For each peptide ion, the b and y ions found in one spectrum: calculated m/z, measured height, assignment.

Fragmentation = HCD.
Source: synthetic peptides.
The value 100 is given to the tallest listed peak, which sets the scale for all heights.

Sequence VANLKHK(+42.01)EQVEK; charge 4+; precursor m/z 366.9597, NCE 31
BEGIN PEAKS
1. 147.113  98 [y1]
2. 171.113  17 [b2]
3. 276.155  58 [y2]
4. 285.156  7 [b3]
5. 375.224  34 [y3]
6. 394.228  6 [y9³⁺]
7. 397.228  3 [b10³⁺]
8. 398.240  2 [b4]
9. 401.719  9 [y6²⁺]
10. 432.242  41 [y10³⁺]
11. 455.921  25 [y11³⁺]
12. 470.248  100 [y7²⁺]
13. 481.775  2 [b8²⁺]
14. 503.282  27 [y4]
15. 534.296  77 [y8²⁺]
16. 545.804  9 [b9²⁺]
17. 590.838  76 [y9²⁺]
18. 632.325  35 [y5]
19. 647.859  46 [y10²⁺]
20. 663.394  6 [b6]
21. 802.430  62 [y6]
22. 939.489  75 [y7]
23. 1067.584  6 [y8]
END PEAKS

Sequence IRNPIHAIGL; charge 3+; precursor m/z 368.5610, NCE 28
BEGIN PEAKS
1. 132.102  16 [y1]
2. 189.123  9 [y2]
3. 270.192  1 [b2]
4. 297.690  1 [b5²⁺]
5. 366.219  100 [b6²⁺]
6. 384.235  6 [b3]
7. 401.738  73 [b7²⁺]
8. 458.280  6 [b8²⁺]
9. 486.791  20 [b9²⁺]
10. 594.372  46 [b5]
11. 731.431  5 [b6]
12. 802.468  4 [b7]
END PEAKS

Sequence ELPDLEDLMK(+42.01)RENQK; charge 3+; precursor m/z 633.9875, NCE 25
BEGIN PEAKS
1. 243.134  7 [b2]
2. 544.798  4 [y8²⁺]
3. 602.311  4 [y9²⁺]
4. 666.832  12 [y10²⁺]
5. 723.375  12 [y11²⁺]
6. 780.888  14 [y12²⁺]
7. 829.414  100 [y13²⁺]
END PEAKS

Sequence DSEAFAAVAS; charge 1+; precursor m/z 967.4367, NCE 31
BEGIN PEAKS
1. 203.066  14 [b2]
2. 332.109  35 [b3]
3. 403.146  76 [b4]
4. 550.214  43 [b5]
5. 621.251  70 [b6]
6. 692.289  100 [b7]
END PEAKS

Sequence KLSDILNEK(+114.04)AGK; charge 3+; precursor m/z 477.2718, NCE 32
BEGIN PEAKS
1. 147.113  9 [y1]
2. 204.134  20 [y2]
3. 242.186  6 [b2]
4. 275.171  39 [y3]
5. 323.680  1 [y5²⁺]
6. 329.218  3 [b3]
7. 380.701  3 [y6²⁺]
8. 437.243  1 [y7²⁺]
9. 444.245  39 [b4]
10. 517.309  40 [y4]
11. 557.329  100 [b5]
12. 646.352  34 [y5]
13. 670.413  22 [b6]
14. 760.395  67 [y6]
15. 784.456  5 [b7]
16. 873.479  8 [y7]
17. 913.499  6 [b8]
END PEAKS

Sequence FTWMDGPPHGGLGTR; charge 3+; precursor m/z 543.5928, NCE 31
BEGIN PEAKS
1. 175.119  5 [y1]
2. 249.123  22 [b2]
3. 276.167  1 [y2]
4. 333.188  6 [y3]
5. 349.191  10 [y7²⁺]
6. 397.717  9 [y8²⁺]
7. 435.203  4 [b3]
8. 446.243  51 [y9²⁺]
9. 474.754  100 [y10²⁺]
10. 503.294  9 [y5]
11. 532.268  65 [y11²⁺]
12. 560.315  39 [y6]
13. 597.788  84 [y12²⁺]
14. 690.828  52 [y13²⁺]
15. 697.374  17 [y7]
16. 741.351  12 [y14²⁺]
17. 794.427  40 [y8]
18. 891.480  10 [y9]
19. 948.501  15 [y10]
20. 1063.528  17 [y11]
21. 1194.568  6 [y12]
END PEAKS

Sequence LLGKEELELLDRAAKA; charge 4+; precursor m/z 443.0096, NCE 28
BEGIN PEAKS
1. 218.150  4 [y2]
2. 227.175  11 [b2]
3. 258.666  4 [y5²⁺]
4. 316.180  1 [y6²⁺]
5. 372.722  6 [y7²⁺]
6. 429.264  15 [y8²⁺]
7. 456.755  2 [b8²⁺]
8. 493.785  10 [y9²⁺]
9. 494.284  5 [b13³⁺]
10. 495.947  11 [y13³⁺]
11. 514.954  100 [y14³⁺]
12. 516.325  3 [y5]
13. 550.327  8 [y10²⁺]
14. 552.649  80 [y15³⁺]
15. 614.848  11 [y11²⁺]
16. 631.352  6 [y6]
17. 670.377  11 [b6]
18. 679.370  36 [y12²⁺]
19. 743.417  3 [y13²⁺]
20. 744.436  9 [y7]
21. 771.928  8 [y14²⁺]
22. 783.461  1 [b7]
23. 857.520  4 [y8]
24. 912.504  3 [b8]
25. 986.563  2 [y9]
END PEAKS

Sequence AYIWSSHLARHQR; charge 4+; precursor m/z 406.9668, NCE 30
BEGIN PEAKS
1. 175.119  8 [y1]
2. 235.108  11 [b2]
3. 303.178  2 [y2]
4. 306.511  2 [y7³⁺]
5. 334.191  3 [y5²⁺]
6. 335.521  1 [y8³⁺]
7. 364.532  2 [y9³⁺]
8. 390.733  4 [y6²⁺]
9. 426.559  4 [y10³⁺]
10. 440.236  5 [y3]
11. 459.262  5 [y7²⁺]
12. 502.778  14 [y8²⁺]
13. 546.294  100 [y9²⁺]
14. 639.334  89 [y10²⁺]
15. 695.876  3 [y11²⁺]
END PEAKS

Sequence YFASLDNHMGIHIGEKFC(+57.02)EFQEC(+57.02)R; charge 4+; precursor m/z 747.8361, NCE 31
BEGIN PEAKS
1. 175.119  30 [y1]
2. 311.139  100 [b2]
3. 335.150  33 [y2]
4. 382.176  15 [b3]
5. 464.192  17 [y3]
6. 469.208  6 [b4]
7. 580.592  15 [y13³⁺]
8. 592.251  20 [y4]
9. 637.294  4 [y15³⁺]
10. 652.282  23 [y9²⁺]
11. 654.317  4 [b17³⁺]
12. 693.817  6 [b12²⁺]
13. 697.319  4 [b6]
14. 726.661  15 [y17³⁺]
15. 739.319  41 [y5]
16. 745.314  37 [y11²⁺]
17. 764.675  20 [y18³⁺]
18. 801.856  31 [y12²⁺]
19. 803.017  19 [y19³⁺]
20. 840.712  22 [y20³⁺]
21. 868.362  23 [y6]
22. 869.723  50 [y21³⁺]
23. 870.385  97 [y13²⁺]
24. 893.402  84 [y22³⁺]
25. 907.438  5 [b16²⁺]
26. 926.927  5 [y14²⁺]
27. 942.425  23 [y23³⁺]
28. 955.438  52 [y15²⁺]
29. 980.972  4 [b17²⁺]
30. 1020.958  33 [y16²⁺]
31. 1028.392  41 [y7]
32. 1089.488  17 [y17²⁺]
33. 1146.509  12 [y18²⁺]
34. 1175.461  47 [y8]
35. 1204.022  9 [y19²⁺]
36. 1260.564  4 [y20²⁺]
37. 1303.556  13 [y9]
38. 1489.620  22 [y11]
39. 1602.704  6 [y12]
END PEAKS

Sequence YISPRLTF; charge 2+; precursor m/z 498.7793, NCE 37
BEGIN PEAKS
1. 166.086  35 [y1]
2. 267.134  2 [y2]
3. 277.155  8 [b2]
4. 536.319  4 [y4]
5. 617.341  3 [b5]
6. 633.372  23 [y5]
7. 720.404  100 [y6]
8. 833.488  16 [y7]
END PEAKS

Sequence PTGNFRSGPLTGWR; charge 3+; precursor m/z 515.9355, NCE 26
BEGIN PEAKS
1. 175.119  3 [y1]
2. 199.108  12 [b2]
3. 365.206  2 [y6²⁺]
4. 418.220  2 [y3]
5. 514.270  2 [b10²⁺]
6. 515.283  10 [y9²⁺]
7. 519.267  5 [y4]
8. 588.817  5 [y10²⁺]
9. 632.352  1 [y5]
10. 645.839  4 [y11²⁺]
11. 674.349  77 [y12²⁺]
12. 724.873  100 [y13²⁺]
13. 729.404  1 [y6]
END PEAKS

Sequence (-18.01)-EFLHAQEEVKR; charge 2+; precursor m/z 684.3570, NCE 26
BEGIN PEAKS
1. 175.119  38 [y1]
2. 303.214  7 [y2]
3. 402.282  13 [y3]
4. 498.765  100 [y8²⁺]
5. 509.251  65 [b4]
6. 531.325  14 [y4]
7. 555.307  26 [y9²⁺]
8. 580.288  32 [b5]
9. 597.301  3 [b10²⁺]
10. 660.367  22 [y5]
11. 708.346  16 [b6]
12. 788.426  50 [y6]
13. 837.389  9 [b7]
14. 859.463  88 [y7]
15. 966.432  15 [b8]
16. 996.522  12 [y8]
17. 1065.500  11 [b9]
18. 1193.595  17 [b10]
END PEAKS

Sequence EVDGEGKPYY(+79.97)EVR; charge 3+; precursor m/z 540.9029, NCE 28
BEGIN PEAKS
1. 175.119  6 [y1]
2. 229.118  7 [b2]
3. 274.187  11 [y2]
4. 403.230  3 [y3]
5. 453.691  57 [y6²⁺]
6. 517.739  6 [y7²⁺]
7. 546.250  52 [y8²⁺]
8. 610.771  9 [y9²⁺]
9. 639.282  58 [y10²⁺]
10. 646.260  8 [y4]
11. 696.795  95 [y11²⁺]
12. 746.329  5 [y12²⁺]
13. 809.323  7 [y5]
14. 906.376  100 [y6]
15. 1091.492  1 [y8]
END PEAKS

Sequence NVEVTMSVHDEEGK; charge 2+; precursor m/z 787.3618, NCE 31
BEGIN PEAKS
1. 147.113  6 [y1]
2. 204.134  19 [y2]
3. 214.119  83 [b2]
4. 333.177  3 [y3]
5. 343.161  82 [b3]
6. 442.230  15 [b4]
7. 462.219  5 [y4]
8. 543.277  5 [b5]
9. 566.751  13 [y10²⁺]
10. 577.246  19 [y5]
11. 616.285  5 [y11²⁺]
12. 680.806  23 [y12²⁺]
13. 714.305  42 [y6]
14. 730.340  5 [y13²⁺]
15. 761.350  3 [b7]
16. 813.374  18 [y7]
17. 900.406  52 [y8]
18. 1031.446  39 [y9]
19. 1112.504  3 [b10]
20. 1132.494  100 [y10]
21. 1231.562  48 [y11]
22. 1360.605  54 [y12]
23. 1370.589  4 [b12]
END PEAKS